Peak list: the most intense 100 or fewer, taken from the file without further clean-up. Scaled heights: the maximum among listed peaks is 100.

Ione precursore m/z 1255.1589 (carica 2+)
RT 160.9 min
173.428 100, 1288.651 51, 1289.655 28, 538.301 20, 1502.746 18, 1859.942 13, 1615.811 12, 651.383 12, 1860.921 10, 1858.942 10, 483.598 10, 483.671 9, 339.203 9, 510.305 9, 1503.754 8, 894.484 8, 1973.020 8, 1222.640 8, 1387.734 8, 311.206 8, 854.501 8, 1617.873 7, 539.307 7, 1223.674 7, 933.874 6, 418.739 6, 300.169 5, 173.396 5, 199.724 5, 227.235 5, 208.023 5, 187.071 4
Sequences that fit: {"AGAPAGIIGWIDVPSLELTNEVMR": 0.90}
PTMs: none
Molecular formula: C112H181N29O34S
Calculated mass: 2508.3046 Da
Precursor error: -0.6 ppm
Share of listed intensity explained: 50%
Cleavages seen: 6 of 23
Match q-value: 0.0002
Neutral mass: 2508.303 Da
Residues the ladder does not order: A1-I7, G9-W10, P14-R24
Peak identities: y11 at 1288.651, y11 13C at 1289.655, b7 at 538.301, y13 at 1502.746, y16 13C at 1859.942, y14 at 1615.811, b8 at 651.383, y16 at 1858.942, internal PAGI at 339.203, a7 at 510.305, y13 13C at 1503.754, b10 at 894.484, y12 at 1387.734, b7 13C at 539.307

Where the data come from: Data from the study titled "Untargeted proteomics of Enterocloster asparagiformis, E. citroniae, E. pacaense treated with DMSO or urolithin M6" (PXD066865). Recorded for this sample: material: cell lysate; treatment: vehicle (DMSO); time: 4 h. Proteolytic enzyme: trypsin. What were the spectra measured on? Orbitrap Fusion.